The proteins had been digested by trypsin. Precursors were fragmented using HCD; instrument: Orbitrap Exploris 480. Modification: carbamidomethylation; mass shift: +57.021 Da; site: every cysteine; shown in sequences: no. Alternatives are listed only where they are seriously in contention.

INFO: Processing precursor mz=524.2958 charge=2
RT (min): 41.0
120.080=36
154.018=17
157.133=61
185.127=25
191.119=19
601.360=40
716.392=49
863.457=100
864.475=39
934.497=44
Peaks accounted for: 601.360 = y5, 716.392 = y6 +D, 863.457 = y7 +F, 934.497 = y8 +A, 185.127 = b2 +IA, 157.133 = a2, 120.080 = immonium F
First choice: IAFDVDVIR (99%)
Modifications: none; Elemental formula: C48H78N12O14; Theoretical neutral mass: 1046.5760 Da; Mass error: +1.0 ppm; Share of listed intensity explained: 83%; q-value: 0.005; Neutral mass: 1046.577 Da; Order not fixed by the main ion series: V5-R9